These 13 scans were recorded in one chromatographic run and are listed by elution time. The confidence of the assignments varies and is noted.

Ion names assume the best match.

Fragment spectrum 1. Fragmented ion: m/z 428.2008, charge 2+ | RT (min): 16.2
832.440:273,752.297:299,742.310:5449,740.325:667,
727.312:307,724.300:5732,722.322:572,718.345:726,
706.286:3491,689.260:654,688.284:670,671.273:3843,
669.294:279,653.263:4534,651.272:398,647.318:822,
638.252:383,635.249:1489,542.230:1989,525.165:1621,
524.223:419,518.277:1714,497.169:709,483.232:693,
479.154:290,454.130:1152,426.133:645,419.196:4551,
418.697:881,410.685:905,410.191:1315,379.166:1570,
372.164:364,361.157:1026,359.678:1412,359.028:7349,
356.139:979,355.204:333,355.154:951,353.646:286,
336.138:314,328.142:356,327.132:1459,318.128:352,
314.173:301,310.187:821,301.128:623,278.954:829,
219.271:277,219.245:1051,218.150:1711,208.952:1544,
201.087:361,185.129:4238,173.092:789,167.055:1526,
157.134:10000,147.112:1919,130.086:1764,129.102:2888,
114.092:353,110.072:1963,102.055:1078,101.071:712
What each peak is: y1 +K (147.112), y2 +A (218.150), y3 +H (355.204), y4 +Y (518.277), y5 +E[Cation:Al] (671.273), y5++ (336.138), y6 +A (742.310), b2 +LA (185.129), b5 +E[Cation:Al]YH (638.252), y1-H2O (129.102), y1-NH3 (130.086), y5-H2O (653.263), y5-H2O++ (327.132), y6-H2O (724.300), a2 (157.134), parent-H2O++ (419.196), internal-YH (301.128), internal-YHA (372.164), internal-E[Cation:Al]YH (454.130), internal-AE[Cation:Al]YH (525.165), immonium H (110.072)
Interpretation: LAEYHAK, carrying an aluminium ion in place of three protons (+23.958 Da) at an undetermined site, probability 90%

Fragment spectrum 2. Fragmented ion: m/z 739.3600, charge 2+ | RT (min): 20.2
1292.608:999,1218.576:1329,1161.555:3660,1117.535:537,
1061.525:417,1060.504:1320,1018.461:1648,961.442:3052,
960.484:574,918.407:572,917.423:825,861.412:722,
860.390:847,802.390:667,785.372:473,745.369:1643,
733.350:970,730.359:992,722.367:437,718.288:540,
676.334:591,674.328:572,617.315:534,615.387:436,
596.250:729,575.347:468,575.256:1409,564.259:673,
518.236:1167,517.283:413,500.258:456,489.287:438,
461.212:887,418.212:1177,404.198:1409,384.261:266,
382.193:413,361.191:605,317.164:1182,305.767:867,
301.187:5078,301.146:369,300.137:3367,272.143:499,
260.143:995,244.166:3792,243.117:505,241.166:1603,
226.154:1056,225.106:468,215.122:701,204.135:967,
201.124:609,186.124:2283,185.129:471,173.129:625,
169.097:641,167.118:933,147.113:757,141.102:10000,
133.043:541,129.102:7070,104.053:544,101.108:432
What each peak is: y1 +K (147.113), y2 +P (244.166), y3 +C[Carbamidomethyl] (404.198), y4 +N (518.236), y5 +V (617.315), y6 +Q (745.369), y7 +D (860.390), y8 +T (961.442), y9 +V (1060.504), y10 +T (1161.555), y11 +M (1292.608), b1 +[Carbamidomethyl]-K (186.124), b2 +M (317.164), b3 +T (418.212), b4 +V (517.283), b6 +TD (733.350), b7 +Q (861.412), b8 +V (960.484), y1-H2O (129.102), y2-H2O (226.154), b2-NH3 (300.137), b4-NH3 (500.258), a4 (489.287), parent-H2O++ (730.359), immonium K (101.108), immonium M (104.053), immonium C(cam) (133.043)
Interpretation: [Carbamidomethyl]-KMTVTDQVNC[Carbamidomethyl]PK, probability 70%; else K[Carbamidomethyl]MTVTDQVNC[Carbamidomethyl]PK, probability 5%
Localization is not certain.

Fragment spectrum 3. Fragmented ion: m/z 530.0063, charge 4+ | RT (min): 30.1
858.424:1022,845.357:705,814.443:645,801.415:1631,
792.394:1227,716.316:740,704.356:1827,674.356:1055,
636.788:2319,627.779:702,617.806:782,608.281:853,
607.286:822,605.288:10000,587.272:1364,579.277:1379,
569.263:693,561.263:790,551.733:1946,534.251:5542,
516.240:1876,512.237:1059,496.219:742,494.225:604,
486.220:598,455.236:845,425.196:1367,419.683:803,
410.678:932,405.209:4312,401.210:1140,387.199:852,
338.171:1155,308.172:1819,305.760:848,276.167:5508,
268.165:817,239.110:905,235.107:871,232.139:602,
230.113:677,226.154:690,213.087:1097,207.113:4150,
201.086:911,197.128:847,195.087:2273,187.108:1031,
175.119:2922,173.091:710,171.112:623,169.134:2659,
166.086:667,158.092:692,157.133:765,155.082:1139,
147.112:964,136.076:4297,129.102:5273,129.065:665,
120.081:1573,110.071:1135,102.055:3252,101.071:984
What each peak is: no assignments
Interpretation: not identified

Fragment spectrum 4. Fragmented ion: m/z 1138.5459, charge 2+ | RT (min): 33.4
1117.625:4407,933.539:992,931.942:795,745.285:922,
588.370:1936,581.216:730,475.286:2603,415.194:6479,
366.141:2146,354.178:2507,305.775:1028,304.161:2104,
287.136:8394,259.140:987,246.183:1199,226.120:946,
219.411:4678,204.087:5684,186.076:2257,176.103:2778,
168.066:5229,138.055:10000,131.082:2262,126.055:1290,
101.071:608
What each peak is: y2 +VK (246.183), y4 +TQ (475.286), y5 +L (588.370), y8 +PTF (933.539), y10 +PS (1117.625), b3 +GTQ (287.136), b4 +Q (415.194), a2 (131.082), a3 (259.140), internal-QP (226.120), internal-QQP (354.178), internal-PQQDEM[Oxidation] (745.285), immonium Q (101.071)
Interpretation: GTQQPQQDEM[Oxidation]PSPTFLTQVK, probability 90%

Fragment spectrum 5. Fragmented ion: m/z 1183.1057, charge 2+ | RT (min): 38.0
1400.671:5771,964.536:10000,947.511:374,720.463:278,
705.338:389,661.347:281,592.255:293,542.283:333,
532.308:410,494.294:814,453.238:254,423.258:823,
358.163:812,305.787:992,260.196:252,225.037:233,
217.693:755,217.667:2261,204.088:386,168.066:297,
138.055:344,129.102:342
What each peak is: y2 +IK (260.196), y4 +SF (494.294), y8 (964.536), b11 (1400.671), y1-H2O (129.102), y8-NH3 (947.511)
Interpretation: VTEMYFQLKEMNEKVSFIK picked at isotope +1, probability 30%

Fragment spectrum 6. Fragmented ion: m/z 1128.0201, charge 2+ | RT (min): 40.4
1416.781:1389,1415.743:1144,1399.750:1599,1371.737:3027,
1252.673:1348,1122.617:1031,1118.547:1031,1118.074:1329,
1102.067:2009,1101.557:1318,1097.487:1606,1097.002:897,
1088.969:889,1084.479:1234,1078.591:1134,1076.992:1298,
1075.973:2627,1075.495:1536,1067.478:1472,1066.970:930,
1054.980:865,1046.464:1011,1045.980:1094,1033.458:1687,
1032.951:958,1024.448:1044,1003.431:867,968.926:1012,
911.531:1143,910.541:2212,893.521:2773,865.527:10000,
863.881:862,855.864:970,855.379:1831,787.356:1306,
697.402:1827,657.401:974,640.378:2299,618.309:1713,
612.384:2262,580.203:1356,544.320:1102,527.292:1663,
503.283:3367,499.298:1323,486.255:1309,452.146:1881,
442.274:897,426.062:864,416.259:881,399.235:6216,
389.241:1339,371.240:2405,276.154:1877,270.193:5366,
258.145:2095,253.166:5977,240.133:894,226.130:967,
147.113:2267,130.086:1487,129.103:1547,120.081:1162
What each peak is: y1 +K (147.113), y2 +E (276.154), y3 +L (389.241), y4 +N (503.283), y5 +D (618.309), b2 +LR (270.193), b3 +E (399.235), b4 +Q (527.292), b5 +L (640.378), b6 +G (697.402), b8 +PV (893.521), b10 +TQ (1122.617), b17++ (1054.980), y1-H2O (129.103), y1-NH3 (130.086), y2-H2O (258.145), y4-NH3 (486.255), y6-NH3 (787.356), y14-H2O++ (855.864), b2-NH3 (253.166), b17-NH3++ (1046.464), a3 (371.240), a4 (499.298), a5 (612.384), a8 (865.527), immonium F (120.081)
Interpretation: LREQLGPVTQEFWDNLEK, carrying an iron(III) ion in place of three protons (+52.911 Da) at an undetermined site, probability 90%

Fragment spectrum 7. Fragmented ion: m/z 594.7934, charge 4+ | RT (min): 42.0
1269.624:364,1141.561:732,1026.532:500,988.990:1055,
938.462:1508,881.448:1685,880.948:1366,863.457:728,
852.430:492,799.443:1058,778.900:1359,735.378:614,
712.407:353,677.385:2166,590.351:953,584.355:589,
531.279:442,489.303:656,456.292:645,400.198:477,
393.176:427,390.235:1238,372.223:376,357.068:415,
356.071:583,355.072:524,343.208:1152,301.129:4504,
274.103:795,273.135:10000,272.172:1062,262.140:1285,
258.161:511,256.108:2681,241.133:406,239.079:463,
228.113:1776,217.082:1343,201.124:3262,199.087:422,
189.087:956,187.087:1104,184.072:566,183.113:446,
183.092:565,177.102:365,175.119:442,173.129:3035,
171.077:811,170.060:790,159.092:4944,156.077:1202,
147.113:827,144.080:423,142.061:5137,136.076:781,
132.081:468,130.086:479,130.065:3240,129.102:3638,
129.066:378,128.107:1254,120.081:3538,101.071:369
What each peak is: y1 +K (147.113), y2 +D (262.140), y3 +K (390.235), y4 +V (489.303), y5 +T (590.351), y6 +S (677.385), y7 +W (863.457), y8 +Y (1026.532), y9 +D (1141.561), y10 +K (1269.624), y12++ +SL (735.378), y13++ +S (778.900), y14++ +F (852.430), y15++ +G (880.948), y16++ +D (938.462), y17++ +T (988.990), b2 +[Carbamidomethyl]-GW (301.129), b3 +V (400.198), y1-H2O (129.102), y1-NH3 (130.086), y3-H2O (372.223), a2 (273.135), internal-ST-H2O (171.077), internal-VT-CO (173.129), internal-VT-H2O (183.113), internal-ST (189.087), internal-VT (201.124), internal-TD (217.082), internal-TDG (274.103), immonium F (120.081), immonium Y (136.076), immonium W (159.092), y15++ isotope (881.448)
Interpretation: [Carbamidomethyl]-GWVTDGFSSLKDYWSTVKDK, probability 70%

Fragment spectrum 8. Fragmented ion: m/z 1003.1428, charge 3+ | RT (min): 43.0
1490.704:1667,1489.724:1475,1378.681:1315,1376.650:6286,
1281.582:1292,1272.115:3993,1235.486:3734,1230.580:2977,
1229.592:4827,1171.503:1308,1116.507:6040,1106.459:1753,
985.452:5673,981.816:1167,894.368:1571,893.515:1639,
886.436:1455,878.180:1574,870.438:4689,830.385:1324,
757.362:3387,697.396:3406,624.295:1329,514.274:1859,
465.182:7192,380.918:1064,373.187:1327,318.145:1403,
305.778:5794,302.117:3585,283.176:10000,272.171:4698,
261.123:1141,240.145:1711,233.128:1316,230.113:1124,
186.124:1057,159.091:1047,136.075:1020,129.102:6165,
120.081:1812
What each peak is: y2 +PR (272.171), y4 +QN (514.274), y6 +NE (757.362), y7 +L (870.438), y8 +D (985.452), y9 +M (1116.507), y10 +L (1229.592), y11 +F (1376.650), y12 +I (1489.724), b2 +YP (261.123), b3 +G (318.145), b4 +M[Oxidation] (465.182), b8 (894.368), b10 +PD (1106.459), b11 +E (1235.486), b8-CH4SO (830.385), b11-CH4SO (1171.503), a2 (233.128), internal-GK (186.124), internal-PGK (283.176), internal-PGM[Oxidation] (302.117), internal-PDEPGK (624.295), immonium F (120.081), immonium Y (136.075)
Interpretation: YPGM[Oxidation]PNFAPDEPGKIFLMDLNEQNPR picked at isotope +1, probability 90%; else YPGM[Oxidation]PN[Deamidated]FAPDEPGKIFLMDLNEQNPR, probability 5%
Either deamidation, or the instrument picked a heavier isotope.

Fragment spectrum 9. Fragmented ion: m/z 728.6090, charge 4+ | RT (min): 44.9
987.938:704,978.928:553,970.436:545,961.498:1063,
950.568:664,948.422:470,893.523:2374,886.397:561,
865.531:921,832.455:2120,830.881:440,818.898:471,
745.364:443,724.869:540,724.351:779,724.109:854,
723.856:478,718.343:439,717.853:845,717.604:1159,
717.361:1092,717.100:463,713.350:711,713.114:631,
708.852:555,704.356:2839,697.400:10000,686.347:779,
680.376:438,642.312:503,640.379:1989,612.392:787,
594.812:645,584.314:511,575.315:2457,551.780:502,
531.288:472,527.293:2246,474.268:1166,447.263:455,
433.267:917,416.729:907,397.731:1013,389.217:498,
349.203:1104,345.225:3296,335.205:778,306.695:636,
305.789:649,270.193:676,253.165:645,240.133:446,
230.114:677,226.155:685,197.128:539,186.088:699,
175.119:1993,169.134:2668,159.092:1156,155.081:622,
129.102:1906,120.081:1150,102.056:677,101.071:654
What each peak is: y1 +R (175.119), y3 +GL (345.225), y4 +E (474.268), y5 +T (575.315), y6 +E (704.356), y7 +K (832.455), y7++ (416.729), y8 +E (961.498), y10++ +NL (594.812), y13++ +FWD[Cation:Al] (830.881), b2 +LR (270.193), b4 +EQ (527.293), b5 +L (640.379), b6 +G (697.400), b6++ (349.203), b7++ +P (397.731), b8 +V (893.523), b8++ (447.263), y6-H2O (686.347), y14-H2O++ (886.397), b2-NH3 (253.165), b6-NH3 (680.376), b7-NH3++ (389.217), a8 (865.531), parent-H2O++++ (724.109), parent-NH3++++ (724.351), internal-GP (155.081), internal-PV-CO (169.134), internal-PV (197.128), internal-TQ (230.114), immonium Q (101.071), immonium E (102.056), immonium F (120.081), immonium W (159.092)
Interpretation: LREQLGPVTQEFWDNLEKETEGLR, carrying an aluminium ion in place of three protons (+23.958 Da) at an undetermined site, probability 90%

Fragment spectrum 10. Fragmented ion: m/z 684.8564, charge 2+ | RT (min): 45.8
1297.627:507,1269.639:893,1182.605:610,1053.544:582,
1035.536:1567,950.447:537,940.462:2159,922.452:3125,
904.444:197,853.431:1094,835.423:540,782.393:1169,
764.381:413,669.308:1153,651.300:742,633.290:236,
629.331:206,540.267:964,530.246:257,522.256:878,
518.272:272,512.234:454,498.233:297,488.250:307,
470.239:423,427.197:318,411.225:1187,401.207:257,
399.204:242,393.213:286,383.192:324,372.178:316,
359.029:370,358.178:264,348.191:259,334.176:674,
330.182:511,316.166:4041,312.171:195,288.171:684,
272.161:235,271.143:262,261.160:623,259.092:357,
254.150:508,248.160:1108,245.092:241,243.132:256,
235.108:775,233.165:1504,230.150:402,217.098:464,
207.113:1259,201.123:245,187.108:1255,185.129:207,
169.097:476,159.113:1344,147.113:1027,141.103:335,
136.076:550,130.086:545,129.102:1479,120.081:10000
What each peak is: y1 +K (147.113), y2 +T (248.160), y3 +Y (411.225), y4 +E (540.267), y5 +E (669.308), y6 +L (782.393), y7 +A (853.431), y8 +S[Dehydrated] (922.452), y9 +L (1035.536), y9++ (518.272), y10 +F (1182.605), y11 +S (1269.639), b2 +VS (187.108), b3 +F (334.176), y1-H2O (129.102), y1-NH3 (130.086), y2-H2O (230.150), y3-H2O (393.213), y4-H2O (522.256), y5-H2O (651.300), y6-H2O (764.381), y6-NH3++ (383.192), y7-H2O (835.423), y8-H2O (904.444), b2-H2O (169.097), b3-H2O (316.166), a2 (159.113), internal-AL (185.129), internal-SF-CO (207.113), internal-SF-H2O (217.098), internal-FL-CO (233.165), internal-SF (235.108), internal-LE (243.132), internal-LS[Dehydrated]A (254.150), internal-EE (259.092), internal-FL (261.160), internal-FLS[Dehydrated]-H2O (312.171), internal-FLS[Dehydrated] (330.182), internal-SFL (348.191), internal-LEE (372.178), immonium F (120.081), immonium Y (136.076)
Interpretation: VSFLS[Dehydrated]ALEEYTK, probability 60%; else VSFLSALE[Dehydrated]EYTK, probability 25%
Localization is not certain.

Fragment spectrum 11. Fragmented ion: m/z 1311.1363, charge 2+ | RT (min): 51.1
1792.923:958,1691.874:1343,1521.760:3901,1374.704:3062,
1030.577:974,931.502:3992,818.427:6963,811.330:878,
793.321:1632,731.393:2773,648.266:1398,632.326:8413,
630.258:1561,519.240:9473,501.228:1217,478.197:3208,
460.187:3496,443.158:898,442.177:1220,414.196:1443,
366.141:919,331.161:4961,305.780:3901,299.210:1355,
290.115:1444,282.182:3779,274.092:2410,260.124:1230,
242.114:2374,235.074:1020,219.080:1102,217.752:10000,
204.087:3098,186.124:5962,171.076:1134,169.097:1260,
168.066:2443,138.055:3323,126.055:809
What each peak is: y4 (519.240), y5 +L (632.326), y6 +V (731.393), y7 +S (818.427), y8 +L (931.502), y9 +V (1030.577), y12 +TDQ (1374.704), y13 +F (1521.760), y15 +GI (1691.874), y16 +T (1792.923), b3 +STA (260.124), b4 +A (331.161), b5 +M[Oxidation] (478.197), y4-H2O (501.228), b2-H2O (171.076), b3-H2O (242.114), b5-CH4SO (414.196), b5-H2O (460.187), b7-H2O (648.266), b8-H2O (811.330), internal-AM[Oxidation] (219.080), internal-M[Oxidation]S (235.074), internal-AAM[Oxidation] (290.115), internal-LK[Carbamidomethyl] (299.210)
Interpretation: STAAM[Oxidation]STYTGIFTDQVLSVLK[Carbamidomethyl]GEE, probability 30%; else STAAM[Oxidation]STYTGIFTDQVLSVLKGE[Carbamidomethyl]E, probability 25%; else STAAM[Oxidation]STYTGIFTDQVLSVLKGEE[Carbamidomethyl], probability 15%
Localization is not certain.

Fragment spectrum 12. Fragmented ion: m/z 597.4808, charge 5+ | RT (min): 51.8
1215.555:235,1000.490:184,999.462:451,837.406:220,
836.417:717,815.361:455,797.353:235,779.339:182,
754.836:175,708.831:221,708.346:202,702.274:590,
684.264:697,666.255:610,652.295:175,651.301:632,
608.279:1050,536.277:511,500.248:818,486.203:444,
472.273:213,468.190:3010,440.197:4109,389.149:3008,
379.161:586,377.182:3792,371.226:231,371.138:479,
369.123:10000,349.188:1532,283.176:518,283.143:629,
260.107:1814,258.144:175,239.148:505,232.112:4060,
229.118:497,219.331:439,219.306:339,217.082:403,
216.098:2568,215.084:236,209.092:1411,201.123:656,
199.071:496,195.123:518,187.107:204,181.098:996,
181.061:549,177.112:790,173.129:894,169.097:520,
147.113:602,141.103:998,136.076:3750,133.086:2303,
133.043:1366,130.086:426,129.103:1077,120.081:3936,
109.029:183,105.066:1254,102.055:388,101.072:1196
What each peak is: y1 +K (147.113), y4 +LM[Oxidation]E (536.277), y5 +D (651.301), y7 +GK (836.417), y8++ +Y (500.248), y10 +TD (1215.555), y10++ (608.279), y12++ +TV (708.346), b4 (486.203), b6 +ES (702.274), b7 +L (815.361), y1-H2O (129.103), y1-NH3 (130.086), y2-H2O (258.144), y4-CH4SO (472.273), b2-H2O (209.092), b3-H2O (369.123), b4-H2O (468.190), b6-H2O (684.264), b7-H2O (797.353), a1 (102.055), internal-VS-H2O (169.097), internal-SL-CO (173.129), internal-VS (187.107), internal-ES-H2O (199.071), internal-SL (201.123), internal-SQ (216.098), internal-ES (217.082), internal-VE (229.118), internal-C[Carbamidomethyl]V-CO (232.112), internal-C[Carbamidomethyl]V (260.107), internal-YGK (349.188), internal-C[Carbamidomethyl]VE-H2O (371.138), internal-FQT (377.182), internal-SQY (379.161), internal-C[Carbamidomethyl]VE (389.149), immonium Q (101.072), immonium F (120.081), immonium C(cam) (133.043), immonium Y (136.076)
Interpretation: EPC[Carbamidomethyl]VESLVSQYFQTVTDYGKDLM[Oxidation]EK picked at isotope +1, probability 90%

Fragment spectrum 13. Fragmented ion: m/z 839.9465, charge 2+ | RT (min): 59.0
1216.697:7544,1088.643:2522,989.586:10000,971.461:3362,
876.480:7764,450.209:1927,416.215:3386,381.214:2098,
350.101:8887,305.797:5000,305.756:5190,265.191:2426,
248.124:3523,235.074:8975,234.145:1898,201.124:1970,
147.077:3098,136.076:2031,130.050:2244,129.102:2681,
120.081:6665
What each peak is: y3 +W[Dioxidation]GR (450.209), y9 (1088.643), y11 +GA (1216.697), b2 +M[Oxidation]S (235.074), b3 +D (350.101), internal-IS (201.124)
Interpretation: M[Oxidation]SDLGAVISLLLW[Dioxidation]GR, probability 85%

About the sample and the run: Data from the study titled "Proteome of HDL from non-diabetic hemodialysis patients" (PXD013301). The sample was taken from Homo sapiens. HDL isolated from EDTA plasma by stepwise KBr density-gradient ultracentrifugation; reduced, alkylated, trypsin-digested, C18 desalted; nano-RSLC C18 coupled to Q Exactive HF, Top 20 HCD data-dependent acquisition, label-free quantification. Conditions of this sample: material: HDL from plasma; clinical group: hemodialysis, non-diabetic. Protein cleavage by trypsin.